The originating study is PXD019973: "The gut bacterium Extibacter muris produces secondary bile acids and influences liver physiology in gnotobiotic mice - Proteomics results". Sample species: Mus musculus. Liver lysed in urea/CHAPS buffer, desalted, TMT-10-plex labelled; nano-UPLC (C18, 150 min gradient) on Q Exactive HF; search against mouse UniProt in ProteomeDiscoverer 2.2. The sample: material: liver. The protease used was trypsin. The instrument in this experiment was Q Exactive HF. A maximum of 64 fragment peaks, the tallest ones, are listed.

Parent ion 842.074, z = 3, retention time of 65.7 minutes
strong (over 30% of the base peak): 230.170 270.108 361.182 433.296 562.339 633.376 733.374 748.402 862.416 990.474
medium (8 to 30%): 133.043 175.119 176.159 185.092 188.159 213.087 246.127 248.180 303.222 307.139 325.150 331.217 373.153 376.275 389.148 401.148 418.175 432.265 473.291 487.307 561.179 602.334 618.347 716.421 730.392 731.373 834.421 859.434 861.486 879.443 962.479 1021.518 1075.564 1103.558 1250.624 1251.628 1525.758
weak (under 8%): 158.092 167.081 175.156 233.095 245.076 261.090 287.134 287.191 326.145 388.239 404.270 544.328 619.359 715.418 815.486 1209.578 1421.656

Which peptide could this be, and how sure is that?
MEK[TMT6plex]DEQIPDGMC[Carbamidomethyl]IDAEGK[TMT6plex]
Chance of being right: 99%
Lower-ranked matches: none

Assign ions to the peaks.
  133.043 immonium C(cam)
  185.092 int PD-CO
  213.087 int PD
  230.170 whole tag
  233.095 a2+
  245.076 int DE
  261.090 b2+
  270.108 int PDG
  376.275 y1+
  389.148 int C[Carbamidomethyl]ID
  401.148 int PDGM
  433.296 y2+
  473.291 int K[TMT6plex]D
  487.307 int EK[TMT6plex]
  544.328 y3-H2O+
  561.179 int PDGMC[Carbamidomethyl]
  562.339 y3+
  602.334 int EK[TMT6plex]D
  618.347 b3+
  633.376 y4+
  730.392 y5-H2O+
  731.373 y5-NH3+
  733.374 b4+
  748.402 y5+
  834.421 a5+
  861.486 y6+
  862.416 b5+
  962.479 a6+
  990.474 b6+
  1021.518 y7+
  1075.564 a7+
  1103.558 b7+
  1209.578 y9+
  1421.656 y11+

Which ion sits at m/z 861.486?
The peak at m/z 861.486 is the ion y6+, which here means the last 6 residues (IDAEGK), charge 1+.

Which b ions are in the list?
b2, b3, b4, b5, b6 and b7.

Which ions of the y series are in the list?
y1, y2, y3, y4, y5, y6, y7, y9 and y11.